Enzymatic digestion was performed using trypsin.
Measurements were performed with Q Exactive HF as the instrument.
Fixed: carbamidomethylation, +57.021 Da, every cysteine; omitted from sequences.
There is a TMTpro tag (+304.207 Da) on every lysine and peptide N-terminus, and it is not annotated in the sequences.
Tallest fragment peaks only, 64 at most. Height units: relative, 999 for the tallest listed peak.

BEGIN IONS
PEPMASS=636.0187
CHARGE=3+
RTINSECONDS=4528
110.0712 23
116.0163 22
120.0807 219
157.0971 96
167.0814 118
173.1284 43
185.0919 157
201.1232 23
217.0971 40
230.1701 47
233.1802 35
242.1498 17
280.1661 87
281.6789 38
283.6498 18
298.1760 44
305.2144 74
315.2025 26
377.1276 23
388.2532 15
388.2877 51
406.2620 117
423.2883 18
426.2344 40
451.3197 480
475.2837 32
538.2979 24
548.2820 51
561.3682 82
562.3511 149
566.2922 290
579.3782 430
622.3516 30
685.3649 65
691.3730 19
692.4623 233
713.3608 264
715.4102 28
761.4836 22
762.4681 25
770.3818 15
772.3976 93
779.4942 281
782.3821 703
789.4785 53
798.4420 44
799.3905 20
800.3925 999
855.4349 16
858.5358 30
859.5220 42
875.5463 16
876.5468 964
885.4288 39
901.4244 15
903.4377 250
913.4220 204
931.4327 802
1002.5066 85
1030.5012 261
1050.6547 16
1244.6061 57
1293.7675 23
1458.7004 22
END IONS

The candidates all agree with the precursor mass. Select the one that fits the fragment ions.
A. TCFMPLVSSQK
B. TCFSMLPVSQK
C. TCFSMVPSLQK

Candidate C, TCFSMVPSLQK.

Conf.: secure, 99%
Annotated peaks:
120.08 imm F
157.10 int PS-CO
167.08 int PS-H2O
173.13 int SL-CO
185.09 int PS
201.12 int SL
242.15 int LQ
280.17 int PSL-H2O
281.68 y2-NH3^2
298.18 int PSL
305.21 intact tag
406.26 b1
426.23 int PSLQ
451.32 y1
538.30 a2
548.28 b2-H2O
561.37 y2-H2O
562.35 y2-NH3
566.29 b2
579.38 y2
685.36 a3
692.46 y3
713.36 b3
761.48 y4-H2O
762.47 y4-NH3
772.40 a4
779.49 y4
782.38 b4-H2O
800.39 b4
858.54 y5-H2O
859.52 y5-NH3
876.55 y5
903.44 a5
913.42 b5-H2O
931.43 b5
1002.51 a6
1030.50 b6